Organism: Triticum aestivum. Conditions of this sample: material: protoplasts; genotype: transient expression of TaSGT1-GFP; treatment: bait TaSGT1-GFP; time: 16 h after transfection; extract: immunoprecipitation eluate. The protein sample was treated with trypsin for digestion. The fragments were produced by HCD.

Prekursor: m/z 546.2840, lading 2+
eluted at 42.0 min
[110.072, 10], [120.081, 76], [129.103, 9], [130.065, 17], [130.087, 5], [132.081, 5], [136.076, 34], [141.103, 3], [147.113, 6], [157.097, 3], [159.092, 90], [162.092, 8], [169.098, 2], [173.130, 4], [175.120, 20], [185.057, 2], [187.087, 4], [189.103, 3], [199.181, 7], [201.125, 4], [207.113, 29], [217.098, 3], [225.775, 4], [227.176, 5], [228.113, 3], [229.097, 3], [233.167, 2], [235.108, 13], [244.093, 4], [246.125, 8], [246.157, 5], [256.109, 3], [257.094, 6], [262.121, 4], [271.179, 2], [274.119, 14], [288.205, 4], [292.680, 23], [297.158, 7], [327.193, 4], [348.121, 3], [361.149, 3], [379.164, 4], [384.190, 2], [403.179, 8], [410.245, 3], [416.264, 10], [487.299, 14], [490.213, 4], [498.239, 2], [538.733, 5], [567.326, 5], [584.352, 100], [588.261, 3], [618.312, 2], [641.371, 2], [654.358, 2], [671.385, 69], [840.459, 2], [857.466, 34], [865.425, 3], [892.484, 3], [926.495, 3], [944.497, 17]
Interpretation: FSWSPAGAIR [99%]
Molecular formula: C51H74N14O13
Calculated mass: 1090.5560 Da
Precursor mass error: -2.3 ppm
Bond coverage: 8 of 9
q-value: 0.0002
Precursor neutral mass: 1090.553 Da
Explained peaks: 120.08 F immonium, 141.10 internal-PA-CO, 159.09 W immonium, 169.10 internal-PA, 175.12 y1, 207.11 a2, 217.10 b2-H2O, 235.11 b2, 246.13 internal-SW-CO, 256.11 internal-SW-H2O, 271.18 y2-NH3, 274.12 internal-SW, 288.21 y2, 292.68 y6++, 297.16 internal-PAGA, 327.19 y7-H2O++, 361.15 internal-SWS, 403.18 b3-H2O, 416.26 y4, 487.30 y5, 490.21 b4-H2O, 567.33 y6-NH3, 584.35 y6, 654.36 y7-NH3, 671.39 y7, 857.47 y8, 926.50 y9-H2O, 944.50 y9